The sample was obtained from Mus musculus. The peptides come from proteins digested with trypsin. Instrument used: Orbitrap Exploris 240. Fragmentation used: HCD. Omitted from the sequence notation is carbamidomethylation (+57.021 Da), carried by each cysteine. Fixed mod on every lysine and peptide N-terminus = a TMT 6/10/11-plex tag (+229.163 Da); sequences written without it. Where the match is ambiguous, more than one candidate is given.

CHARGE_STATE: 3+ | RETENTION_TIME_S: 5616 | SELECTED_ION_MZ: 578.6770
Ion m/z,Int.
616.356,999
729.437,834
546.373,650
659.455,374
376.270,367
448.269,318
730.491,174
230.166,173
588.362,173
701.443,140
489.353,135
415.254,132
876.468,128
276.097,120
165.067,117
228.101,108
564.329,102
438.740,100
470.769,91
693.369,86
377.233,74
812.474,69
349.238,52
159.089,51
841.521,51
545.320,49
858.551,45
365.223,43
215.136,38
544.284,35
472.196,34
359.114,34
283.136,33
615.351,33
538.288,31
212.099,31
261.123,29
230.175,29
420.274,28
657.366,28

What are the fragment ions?
m/z 376.270: y1 +K
m/z 489.353: y2 +I
m/z 546.373: y3 +G
m/z 659.455: y4 +L
m/z 730.491: y5 +A
m/z 858.551: y6 +Q
m/z 377.233: b1 +F
m/z 448.269: b2 +A
m/z 545.320: b3 +P
m/z 616.356: b4 +A
m/z 729.437: b5 +I
m/z 876.468: b6 +M(+15.99)
m/z 841.521: y6-NH3
m/z 812.474: b6-CH4SO
m/z 349.238: a1
m/z 420.274: a2
m/z 588.362: a4
m/z 701.443: a5
m/z 261.123: internal IM(+15.99)
m/z 276.097: internal M(+15.99)Q
m/z 230.166: whole tag

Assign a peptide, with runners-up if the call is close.
FAPAIM(+15.99)QALGIK (prob. 99%)

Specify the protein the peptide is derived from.
Threonine synthase-like 1 (Thnsl1, Q8BH55), residues 671 to 682.

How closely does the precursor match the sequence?
The mass error is -12.9 ppm, as the calculated m/z is 578.6845.